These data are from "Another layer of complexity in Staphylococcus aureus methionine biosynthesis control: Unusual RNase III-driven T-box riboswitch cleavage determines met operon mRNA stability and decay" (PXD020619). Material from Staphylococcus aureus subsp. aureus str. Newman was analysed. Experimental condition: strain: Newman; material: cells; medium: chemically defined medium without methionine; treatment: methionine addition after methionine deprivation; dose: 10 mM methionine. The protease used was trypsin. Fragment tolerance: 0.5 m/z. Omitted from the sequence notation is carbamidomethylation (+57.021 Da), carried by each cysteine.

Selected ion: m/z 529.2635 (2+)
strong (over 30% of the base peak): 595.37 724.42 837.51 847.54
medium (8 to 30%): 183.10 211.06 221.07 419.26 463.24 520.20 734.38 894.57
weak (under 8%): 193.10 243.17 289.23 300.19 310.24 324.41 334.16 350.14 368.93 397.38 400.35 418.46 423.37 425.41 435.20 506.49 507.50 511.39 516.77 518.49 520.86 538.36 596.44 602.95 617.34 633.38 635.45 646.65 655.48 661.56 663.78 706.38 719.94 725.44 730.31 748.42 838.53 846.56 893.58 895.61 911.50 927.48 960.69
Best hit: YGIEGDLYK
Match probability: 99%
Mods: none
Monoisotopic mass: 1056.5128 Da
Explained intensity: 64%
Protein: Histidinol-phosphate aminotransferase (hisC, A6QF32)
Residues: 24-32
Organism: Staphylococcus aureus
Stretches of unproven order: none
Explained peaks: y2 = 310.24; y3 = 423.37; y4 = 538.36; y5 = 595.37; y6 = 724.42; y7 = 837.51; y7^2+ = 419.26; y8 = 894.57; b2 = 221.07; b3 = 334.16; b4 = 463.24; b6 = 635.45; b7 = 748.42; b8 = 911.50; y5-H2O^2+ = 289.23; y6-H2O = 706.38; b6-H2O = 617.34; b8-H2O = 893.58; a2 = 193.10; y5 M+1 = 596.44; y6 M+1 = 725.44; y7 M+1 = 838.53; y8 M+1 = 895.61